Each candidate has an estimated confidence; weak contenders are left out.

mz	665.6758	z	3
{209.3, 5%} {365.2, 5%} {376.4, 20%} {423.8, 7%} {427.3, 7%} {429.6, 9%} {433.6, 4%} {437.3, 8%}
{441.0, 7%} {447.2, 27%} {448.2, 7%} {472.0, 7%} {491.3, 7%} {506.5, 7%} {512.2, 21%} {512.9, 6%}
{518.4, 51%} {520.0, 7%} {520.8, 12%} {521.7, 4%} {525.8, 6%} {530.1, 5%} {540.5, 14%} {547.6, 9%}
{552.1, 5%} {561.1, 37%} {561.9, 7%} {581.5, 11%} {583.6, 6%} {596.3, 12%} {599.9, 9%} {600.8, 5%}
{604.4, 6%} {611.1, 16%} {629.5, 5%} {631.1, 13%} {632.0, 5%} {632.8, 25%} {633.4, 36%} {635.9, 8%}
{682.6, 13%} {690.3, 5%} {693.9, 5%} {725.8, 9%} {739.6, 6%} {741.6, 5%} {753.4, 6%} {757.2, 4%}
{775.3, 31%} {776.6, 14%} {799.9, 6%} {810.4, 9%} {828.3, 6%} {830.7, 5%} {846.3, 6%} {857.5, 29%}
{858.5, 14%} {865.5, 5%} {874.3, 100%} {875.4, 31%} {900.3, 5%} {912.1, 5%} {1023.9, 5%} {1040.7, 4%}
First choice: [TMT6plex]-QS[Phospho]LHVPS[Phospho]PELAAK[TMT6plex]
Conf.: firm
PTMs: a TMT 6/10/11-plex tag on the N-terminus, phosphorylation on S2, phosphorylation on S7 and a TMT 6/10/11-plex tag on K13; Theoretical neutral mass: 1994.0045 Da; Cleavages seen: 7 of 12; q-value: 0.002; Neutral mass: 1994.006 Da; Order taken from the database: Q1-H4, P6-S7, P8-E9
Peak identities: 376.4 = y1; 447.2 = y2; 518.4 = y3; 857.5 = y6; 429.6 = y6^2; 611.1 = y9^2; 775.3 = b4; 874.3 = b5; 682.6 = b9^2; 427.3 = b2-H3PO4; 437.3 = b6-H3PO4^2; 520.8 = b7-H3PO4^2; 690.3 = b10-H3PO4^2; 725.8 = b11-H3PO4^2; 810.4 = b12^2 or y12-H2O^2; 633.4 = precursor-H3PO4^3; 448.2 = y2+i; 858.5 = y6+i; 875.4 = b5+i

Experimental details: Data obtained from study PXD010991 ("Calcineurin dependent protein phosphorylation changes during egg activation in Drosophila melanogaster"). Taxon: Drosophila melanogaster. Sample conditions: material: mature oocytes and activated unfertilized eggs (mixed in TMT set); extract: global proteome (high-pH reversed-phase fractions combined); mixed conditions: control and calcineurin-perturbed germline, oocyte and activated egg. The peptides result from digestion with trypsin. For these measurements the instrument was Orbitrap Fusion. Fragment masses are of low resolution, good to about 0.5 m/z.